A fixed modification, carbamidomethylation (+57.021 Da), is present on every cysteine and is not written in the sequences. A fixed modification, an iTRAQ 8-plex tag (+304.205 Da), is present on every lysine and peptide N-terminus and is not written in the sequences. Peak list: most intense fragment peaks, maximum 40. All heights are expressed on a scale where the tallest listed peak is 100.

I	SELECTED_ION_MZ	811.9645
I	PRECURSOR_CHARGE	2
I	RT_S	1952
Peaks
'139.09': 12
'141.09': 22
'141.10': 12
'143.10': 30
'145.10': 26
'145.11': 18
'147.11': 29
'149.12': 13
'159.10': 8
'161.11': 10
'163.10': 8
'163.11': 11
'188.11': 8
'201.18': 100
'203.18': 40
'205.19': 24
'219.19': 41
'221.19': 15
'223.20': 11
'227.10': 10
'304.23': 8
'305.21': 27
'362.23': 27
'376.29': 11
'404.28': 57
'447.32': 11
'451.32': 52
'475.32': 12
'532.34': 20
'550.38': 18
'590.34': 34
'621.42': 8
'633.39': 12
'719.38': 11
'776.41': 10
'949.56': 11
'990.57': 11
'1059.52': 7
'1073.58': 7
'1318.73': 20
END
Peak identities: y_1 (451.32); y_3 (621.42); b_1 (362.23); b_2 (475.32); b_3 (590.34); b_4 (719.38); b_5 (776.41); b_8 (1059.52); a_2 (447.32); whole tag (305.21)
Candidate peptides:
1) GIDEGPEGLK [secure]
Modifications: only the fixed ones | Monoisotopic mass: 1621.9137 Da | Precursor mass error: +0.5 ppm | Bond coverage: 8 of 9 | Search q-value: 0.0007 | Protein match: Glycerol-3-phosphate dehydrogenase 1-like protein (GPD1L, Q8N335) | Protein positions: 123-132 | Neutral mass: 1621.914 Da

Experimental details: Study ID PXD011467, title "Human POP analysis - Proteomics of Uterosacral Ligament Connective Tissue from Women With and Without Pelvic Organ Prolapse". Organism of origin: Homo sapiens. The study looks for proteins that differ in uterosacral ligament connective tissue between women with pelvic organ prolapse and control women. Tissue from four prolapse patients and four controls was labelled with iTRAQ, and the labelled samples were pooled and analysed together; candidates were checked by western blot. Proteins were digested with trypsin. The peptides were measured on Q Exactive.